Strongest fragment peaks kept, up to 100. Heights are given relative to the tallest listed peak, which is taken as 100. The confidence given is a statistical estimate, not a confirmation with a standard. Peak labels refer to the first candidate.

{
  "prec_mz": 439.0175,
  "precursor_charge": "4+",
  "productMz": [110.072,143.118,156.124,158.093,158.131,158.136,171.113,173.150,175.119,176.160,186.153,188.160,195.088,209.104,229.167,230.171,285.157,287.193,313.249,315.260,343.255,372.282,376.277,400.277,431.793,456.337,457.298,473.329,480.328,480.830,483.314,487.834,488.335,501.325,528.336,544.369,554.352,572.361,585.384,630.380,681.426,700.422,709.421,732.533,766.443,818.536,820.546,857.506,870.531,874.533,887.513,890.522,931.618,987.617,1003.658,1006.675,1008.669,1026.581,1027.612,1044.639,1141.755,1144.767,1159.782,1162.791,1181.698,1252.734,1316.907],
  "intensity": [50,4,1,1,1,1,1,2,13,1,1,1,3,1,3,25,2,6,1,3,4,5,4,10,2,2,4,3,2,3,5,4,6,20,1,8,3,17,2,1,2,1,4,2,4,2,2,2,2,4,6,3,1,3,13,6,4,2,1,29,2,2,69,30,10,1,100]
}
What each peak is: y1 +R 175.119; y5 874.533; y6 +I 987.617; y7 +G 1044.639; y8 +H 1181.698; y9 +A 1252.734; b1 +(tmt)-G 287.193; b2 +L 400.277; b3 +T 501.325; b4 +A 572.361; b5 +H 709.421; b6 +G 766.443; y1-NH3 158.093; y3-NH3 630.380; y5-NH3 857.506; y7-NH3 1027.612; b3-H2O 483.314; b4-H2O 554.352; a2 372.282; a3 473.329; a4 544.369; a5 681.426; int(GIN) 285.157; int(NIK(tmt)D) 700.422; immonium H 110.072; whole tag 230.171
Ranking:
1. (tmt)-GLTAHGINIK(tmt)DR - 0.99
PTMs: a TMT 6/10/11-plex tag on the N-terminus and a TMT 6/10/11-plex tag on K10
Chemical formula: C71[13C]8H135N21[15N]2O21
Calculated mass: 1752.0412 Da
Mass error: -0.2 ppm
Explained intensity: 43%
Cleavages seen: 8 of 11
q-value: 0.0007
Protein match: Probable cysteine--tRNA ligase, mitochondrial (CARS2, Q9HA77)
Taxon: Homo sapiens
Precursor neutral mass: 1752.041 Da

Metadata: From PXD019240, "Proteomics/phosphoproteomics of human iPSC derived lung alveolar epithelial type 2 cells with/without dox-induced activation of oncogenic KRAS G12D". Sample source (organism): Homo sapiens. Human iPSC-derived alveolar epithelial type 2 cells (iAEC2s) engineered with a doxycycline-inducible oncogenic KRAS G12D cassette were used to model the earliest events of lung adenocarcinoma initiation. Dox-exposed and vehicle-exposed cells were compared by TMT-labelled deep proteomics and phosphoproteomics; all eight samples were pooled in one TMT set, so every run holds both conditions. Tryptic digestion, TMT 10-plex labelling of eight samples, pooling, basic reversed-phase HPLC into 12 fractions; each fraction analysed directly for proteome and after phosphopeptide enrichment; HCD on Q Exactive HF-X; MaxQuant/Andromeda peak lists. Recorded for this sample: strain: iPSC line with NKX2-1 GFP and SFTPC tdTomato reporters; material: iPSC-derived alveolar epithelial type 2 cells; genotype: doxycycline-inducible KRAS G12D in AAVS1; extract: whole proteome; tmt mix: doxycycline vs vehicle. Digestion protease: trypsin. The measurements were made on Q Exactive HF-X. These are deconvoluted peaks, so an ion of higher charge, the precursor included, can appear at its 1+ m/z.